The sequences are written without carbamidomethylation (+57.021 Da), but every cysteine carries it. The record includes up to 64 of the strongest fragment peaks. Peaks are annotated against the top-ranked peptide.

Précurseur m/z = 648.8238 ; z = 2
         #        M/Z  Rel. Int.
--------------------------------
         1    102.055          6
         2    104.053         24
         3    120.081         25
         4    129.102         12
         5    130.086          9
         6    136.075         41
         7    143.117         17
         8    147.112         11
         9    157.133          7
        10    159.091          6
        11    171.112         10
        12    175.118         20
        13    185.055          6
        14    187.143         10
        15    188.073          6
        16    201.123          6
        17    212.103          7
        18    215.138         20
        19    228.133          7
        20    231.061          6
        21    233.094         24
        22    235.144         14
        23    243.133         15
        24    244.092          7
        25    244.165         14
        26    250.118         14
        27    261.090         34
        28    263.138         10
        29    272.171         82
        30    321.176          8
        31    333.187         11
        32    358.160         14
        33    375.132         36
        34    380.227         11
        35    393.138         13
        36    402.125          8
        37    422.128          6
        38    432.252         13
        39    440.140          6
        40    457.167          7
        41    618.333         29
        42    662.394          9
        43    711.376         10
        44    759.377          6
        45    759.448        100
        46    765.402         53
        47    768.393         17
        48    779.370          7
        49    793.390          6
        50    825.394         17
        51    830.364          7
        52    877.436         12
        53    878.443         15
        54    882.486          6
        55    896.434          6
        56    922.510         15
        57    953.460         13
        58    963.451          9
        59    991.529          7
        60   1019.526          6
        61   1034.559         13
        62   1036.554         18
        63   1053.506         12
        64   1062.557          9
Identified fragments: y1 +R (175.118), y5 (662.394), y6 +P (759.448), y6++ (380.227), y7 +Y (922.510), y8 +N (1036.554), b2 +ME (261.090), b3 +N (375.132), y8-NH3 (1019.526), a2 (233.094), immonium E (102.055), immonium M (104.053), immonium F (120.081), immonium Y (136.075)
Candidates, best first:
1. MENYPFLNLR (confident, 99%)
Molecular formula: C59H89N15O16S
Monoisotopic mass: 1295.6332 Da
Precursor error: -0.2 ppm
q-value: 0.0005

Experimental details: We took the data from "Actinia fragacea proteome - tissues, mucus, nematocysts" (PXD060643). Sample source (organism): Actinia fragacea. Conditions of this sample: material: nematocysts; extract: SDT buffer protein extract, trypsin digest. Protease used: trypsin. Mass spectrometer: Q Exactive HF.